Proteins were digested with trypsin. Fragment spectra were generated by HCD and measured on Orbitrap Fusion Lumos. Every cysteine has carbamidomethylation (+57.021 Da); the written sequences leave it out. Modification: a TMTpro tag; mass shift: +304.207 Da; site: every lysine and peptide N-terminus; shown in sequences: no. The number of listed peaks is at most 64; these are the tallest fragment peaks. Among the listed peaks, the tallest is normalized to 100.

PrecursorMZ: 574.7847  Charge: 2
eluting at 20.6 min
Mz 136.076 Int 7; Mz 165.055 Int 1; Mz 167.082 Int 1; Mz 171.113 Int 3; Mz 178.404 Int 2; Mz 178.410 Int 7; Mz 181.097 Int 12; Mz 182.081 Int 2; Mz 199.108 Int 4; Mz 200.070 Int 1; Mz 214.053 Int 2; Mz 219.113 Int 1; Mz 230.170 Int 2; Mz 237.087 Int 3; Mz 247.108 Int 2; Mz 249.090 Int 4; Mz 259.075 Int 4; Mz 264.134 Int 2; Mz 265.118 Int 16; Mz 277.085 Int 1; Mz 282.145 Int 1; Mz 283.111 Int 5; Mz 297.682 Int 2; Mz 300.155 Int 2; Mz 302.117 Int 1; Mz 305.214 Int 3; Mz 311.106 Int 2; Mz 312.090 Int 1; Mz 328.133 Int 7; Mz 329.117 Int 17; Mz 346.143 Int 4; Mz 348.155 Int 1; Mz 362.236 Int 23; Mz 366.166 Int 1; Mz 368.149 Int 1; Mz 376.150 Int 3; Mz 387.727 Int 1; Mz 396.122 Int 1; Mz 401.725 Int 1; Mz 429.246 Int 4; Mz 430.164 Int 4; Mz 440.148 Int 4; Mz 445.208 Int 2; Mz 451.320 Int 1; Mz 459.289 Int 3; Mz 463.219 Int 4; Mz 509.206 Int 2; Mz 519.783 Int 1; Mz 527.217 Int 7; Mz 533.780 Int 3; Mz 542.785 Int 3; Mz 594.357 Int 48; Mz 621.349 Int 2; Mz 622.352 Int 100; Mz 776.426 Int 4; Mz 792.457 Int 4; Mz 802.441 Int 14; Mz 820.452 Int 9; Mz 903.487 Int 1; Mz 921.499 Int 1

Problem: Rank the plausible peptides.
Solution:
* GPYPTM[+15.9949]Y 99%

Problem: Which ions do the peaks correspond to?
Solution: 136.076 is immonium Y; 171.113 is int. PT-CO; 181.097 is int. PT-H2O; 182.081 is y1; 199.108 is int. PT; 249.090 is int. TM[+15.9949]; 265.118 is y2-CH4SO; 305.214 is intact tag; 311.106 is y2-H2O; 328.133 is int. PTM[+15.9949]-H2O; 329.117 is y2; 346.143 is int. PTM[+15.9949]; 362.236 is b1; 366.166 is y3-CH4SO; 430.164 is y3; 459.289 is b2; 463.219 is y4-CH4SO; 509.206 is y4-H2O; 527.217 is y4; 542.785 is prec-CH4SO²⁺; 594.357 is a3; 622.352 is b3; 792.457 is a5; 802.441 is b5-H2O; 820.452 is b5; 903.487 is b6-CH4SO

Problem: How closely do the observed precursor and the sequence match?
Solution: Compared with the calculated m/z (574.7845), the error amounts to +0.4 ppm.

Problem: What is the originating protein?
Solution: Methylmalonyl-CoA mutase, mitochondrial (MMUT, P22033), residues 94 to 100.